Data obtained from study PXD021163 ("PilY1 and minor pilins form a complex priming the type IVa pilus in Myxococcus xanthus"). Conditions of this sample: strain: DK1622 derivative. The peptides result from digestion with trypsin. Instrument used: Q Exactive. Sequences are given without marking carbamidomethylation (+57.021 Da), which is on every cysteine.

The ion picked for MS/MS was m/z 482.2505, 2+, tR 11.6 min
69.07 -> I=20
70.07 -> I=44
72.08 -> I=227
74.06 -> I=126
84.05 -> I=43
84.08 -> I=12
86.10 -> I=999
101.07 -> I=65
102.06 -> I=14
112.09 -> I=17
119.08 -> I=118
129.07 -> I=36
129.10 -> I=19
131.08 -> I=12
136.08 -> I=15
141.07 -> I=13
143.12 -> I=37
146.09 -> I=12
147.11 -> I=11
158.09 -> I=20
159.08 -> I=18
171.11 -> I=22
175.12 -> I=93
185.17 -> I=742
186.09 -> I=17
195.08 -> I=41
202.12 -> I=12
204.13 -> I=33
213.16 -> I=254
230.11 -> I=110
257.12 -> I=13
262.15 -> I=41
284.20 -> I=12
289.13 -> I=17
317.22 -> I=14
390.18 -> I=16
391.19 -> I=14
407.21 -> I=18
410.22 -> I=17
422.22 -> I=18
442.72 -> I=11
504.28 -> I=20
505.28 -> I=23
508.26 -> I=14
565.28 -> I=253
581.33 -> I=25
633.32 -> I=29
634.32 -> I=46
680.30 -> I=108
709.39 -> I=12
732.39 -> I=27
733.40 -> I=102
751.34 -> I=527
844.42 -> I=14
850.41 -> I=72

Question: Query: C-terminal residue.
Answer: Arginine, symbol R.

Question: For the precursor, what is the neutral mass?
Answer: A neutral mass of 962.486 Da follows from (m/z − 1.00728) × 2.

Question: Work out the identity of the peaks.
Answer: immonium V 72.08 | immonium T 74.06 | immonium L/I 86.10 | immonium R-17 112.09 | internal-GT-28 131.08 | internal-GT-18 141.07 | internal-VA-28 143.12 | y1-17 158.09 | internal-GT 159.08 | internal-VA 171.11 | y1 175.12 | a2 185.17 | b2 213.16 | b3 284.20 | y2-17 289.13 | y3-17 390.18 | y3 407.21 | y4 508.26 | y5 565.28 | y6 680.30 | y7 751.34 | y8 850.41

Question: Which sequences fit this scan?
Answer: IVADGTTMR - 0.99
Probable co-eluting peptide: TQVELESR, charge 2, m/z 481.25; its peaks: b2 230.11 | y2 262.15 | y3 391.19 | y4 504.28 | y5 633.32 | y6 732.39